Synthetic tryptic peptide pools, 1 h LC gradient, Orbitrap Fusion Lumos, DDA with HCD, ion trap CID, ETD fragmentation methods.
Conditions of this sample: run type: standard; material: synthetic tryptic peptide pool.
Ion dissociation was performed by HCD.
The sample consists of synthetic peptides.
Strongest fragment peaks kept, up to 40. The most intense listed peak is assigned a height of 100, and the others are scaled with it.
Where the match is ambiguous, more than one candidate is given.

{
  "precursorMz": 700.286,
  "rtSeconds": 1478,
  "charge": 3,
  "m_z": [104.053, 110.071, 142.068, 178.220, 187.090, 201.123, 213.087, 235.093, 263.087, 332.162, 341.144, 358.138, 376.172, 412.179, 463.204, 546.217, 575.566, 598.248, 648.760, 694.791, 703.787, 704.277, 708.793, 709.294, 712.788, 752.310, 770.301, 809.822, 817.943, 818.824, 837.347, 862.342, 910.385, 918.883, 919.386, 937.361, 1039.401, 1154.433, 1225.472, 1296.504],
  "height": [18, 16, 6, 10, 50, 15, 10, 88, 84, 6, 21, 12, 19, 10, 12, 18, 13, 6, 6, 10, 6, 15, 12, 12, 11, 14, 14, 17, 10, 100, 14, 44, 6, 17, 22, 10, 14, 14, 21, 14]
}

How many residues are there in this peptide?
The peptide has 20 residues.

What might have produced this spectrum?
MMLSPDQAADSDHPSSAHSD (very high, 99%)

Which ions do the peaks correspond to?
immonium M (104.053); immonium H (110.071); int LS (201.123); int PD (213.087); a2 (235.093); b2 (263.087); int MLS (332.162); int PDQ (341.144); y3 (358.138); b3 (376.172); int PDQA (412.179); b4 (463.204); int PDQAAD (598.248); y13²⁺ (648.760); y14-H2O²⁺ (703.787); y14-NH3²⁺ (704.277); y14²⁺ (712.788); y15²⁺ (770.301); y16-H2O²⁺ (809.822); y16²⁺ (818.824); y8 (837.347); y17²⁺ (862.342); y18²⁺ (918.883); y18²⁺ isotope (919.386); y10 (1039.401); y11 (1154.433); y12 (1225.472); y13 (1296.504)

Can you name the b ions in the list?
b2, b3 and b4.